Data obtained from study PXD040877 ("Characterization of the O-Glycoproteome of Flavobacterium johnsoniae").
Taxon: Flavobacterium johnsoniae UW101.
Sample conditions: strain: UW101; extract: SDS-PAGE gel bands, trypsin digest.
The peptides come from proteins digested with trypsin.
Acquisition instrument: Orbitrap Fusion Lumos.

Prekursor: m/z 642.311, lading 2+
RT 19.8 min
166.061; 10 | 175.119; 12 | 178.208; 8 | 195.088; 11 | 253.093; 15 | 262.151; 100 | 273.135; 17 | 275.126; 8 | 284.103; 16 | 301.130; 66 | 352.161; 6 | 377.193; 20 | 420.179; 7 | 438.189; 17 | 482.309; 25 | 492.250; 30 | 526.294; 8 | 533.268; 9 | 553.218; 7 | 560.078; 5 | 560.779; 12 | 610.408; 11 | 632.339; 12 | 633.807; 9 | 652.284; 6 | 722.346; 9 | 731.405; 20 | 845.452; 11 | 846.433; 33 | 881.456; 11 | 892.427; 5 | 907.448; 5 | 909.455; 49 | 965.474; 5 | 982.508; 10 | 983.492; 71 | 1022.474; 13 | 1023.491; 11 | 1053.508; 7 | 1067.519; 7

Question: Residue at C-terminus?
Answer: Arginine, i.e. R.

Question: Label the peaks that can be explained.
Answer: 175.119 (y1 +R); 262.151 (y2 +S); 533.268 (y5 +GVN[Deamidated]); 632.339 (y6 +V); 731.405 (y7 +V); 846.433 (y8 +D); 983.492 (y9 +H); 492.250 (y9++); 560.779 (y10++ +H); 301.130 (b2 +YH); 438.189 (b3 +H); 553.218 (b4 +D); 652.284 (b5 +V); 907.448 (b8 +VGV); 1022.474 (b9 +N[Deamidated]); 965.474 (y9-H2O); 420.179 (b3-H2O); 273.135 (a2); 253.093 (internal HD); 275.126 (internal HH); 352.161 (internal HDV)

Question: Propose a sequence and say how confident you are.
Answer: YHHDVVGVN[Deamidated]SR - 99%